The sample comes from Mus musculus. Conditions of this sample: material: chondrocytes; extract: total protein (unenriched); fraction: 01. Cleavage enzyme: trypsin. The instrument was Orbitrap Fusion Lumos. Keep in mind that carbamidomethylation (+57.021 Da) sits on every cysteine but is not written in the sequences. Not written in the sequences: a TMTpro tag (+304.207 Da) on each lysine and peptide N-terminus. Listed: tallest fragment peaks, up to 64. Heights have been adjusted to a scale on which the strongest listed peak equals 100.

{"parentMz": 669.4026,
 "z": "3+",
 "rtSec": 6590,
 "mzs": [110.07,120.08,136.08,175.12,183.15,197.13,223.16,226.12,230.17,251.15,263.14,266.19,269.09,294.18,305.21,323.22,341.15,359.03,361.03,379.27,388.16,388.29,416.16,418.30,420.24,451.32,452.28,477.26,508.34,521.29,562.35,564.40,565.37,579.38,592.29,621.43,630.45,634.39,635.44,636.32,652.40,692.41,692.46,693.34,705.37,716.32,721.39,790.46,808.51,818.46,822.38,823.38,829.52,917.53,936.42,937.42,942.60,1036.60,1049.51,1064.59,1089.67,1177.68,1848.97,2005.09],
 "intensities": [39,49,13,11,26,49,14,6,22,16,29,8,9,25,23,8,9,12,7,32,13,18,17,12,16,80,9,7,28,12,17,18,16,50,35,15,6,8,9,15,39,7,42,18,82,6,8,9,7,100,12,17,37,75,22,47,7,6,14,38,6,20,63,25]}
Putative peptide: GDDLIVFLHIQK - 98%
Calculated monoisotopic mass: 2005.1857 Da
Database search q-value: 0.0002
Source protein: Heparan-sulfate 6-O-sulfotransferase 2 (Hs6st2, Q80UW0)
Location: 225-236
Residues whose order the peaks leave open: G1-D2
Peaks accounted for: 451.32 is y1 | 579.38 is y2 | 692.46 is y3 | 829.52 is y4 | 942.60 is y5 | 1089.67 is y6 | 477.26 is b2 | 592.29 is b3 | 705.37 is b4 | 818.46 is b5 | 917.53 is b6 | 1064.59 is b7 | 1177.68 is b8 | 562.35 is y2-NH3 | 790.46 is a5 | 1036.60 is a7 | 223.16 is int(LH-CO) | 251.15 is int(LH) | 110.07 is imm(H) | 120.08 is imm(F) | 305.21 is whole tag